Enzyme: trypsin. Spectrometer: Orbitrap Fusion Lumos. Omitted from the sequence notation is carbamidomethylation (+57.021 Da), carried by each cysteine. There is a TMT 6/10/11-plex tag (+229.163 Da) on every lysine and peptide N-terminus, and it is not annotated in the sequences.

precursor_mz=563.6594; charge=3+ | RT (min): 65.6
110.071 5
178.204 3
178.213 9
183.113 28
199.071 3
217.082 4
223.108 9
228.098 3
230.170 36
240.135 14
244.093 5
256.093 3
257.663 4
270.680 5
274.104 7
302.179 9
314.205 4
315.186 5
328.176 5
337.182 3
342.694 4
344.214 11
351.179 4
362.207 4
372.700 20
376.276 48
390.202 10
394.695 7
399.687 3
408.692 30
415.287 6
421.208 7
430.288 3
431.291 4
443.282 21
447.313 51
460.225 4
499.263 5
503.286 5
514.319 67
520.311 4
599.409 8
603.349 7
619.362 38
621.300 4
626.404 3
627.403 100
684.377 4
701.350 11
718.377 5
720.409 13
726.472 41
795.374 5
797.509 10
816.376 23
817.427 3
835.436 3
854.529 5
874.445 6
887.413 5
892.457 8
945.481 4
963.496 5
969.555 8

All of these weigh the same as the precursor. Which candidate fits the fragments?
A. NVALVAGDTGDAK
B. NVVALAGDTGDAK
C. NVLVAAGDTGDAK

A, namely NVALVAGDTGDAK.

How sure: almost certain, 99%
Interpreted peaks: y1 at 376.276, y2 at 447.313, y4 at 619.362, y5 at 720.409, y6 at 835.436, y7 at 892.457, y8 at 963.496, b1 at 344.214, b2 at 443.282, b3 at 514.319, b4 at 627.403, b5 at 726.472, b6 at 797.509, b7 at 854.529, b8 at 969.555, y2-NH3 at 430.288, y6-H2O at 817.427, y7-H2O at 874.445, y8-H2O at 945.481, a2 at 415.287, a4 at 599.409, internal DT-H2O at 199.071, internal DT at 217.082, internal AGD at 244.093, internal GDT-H2O at 256.093, internal GDT at 274.104, intact tag at 230.170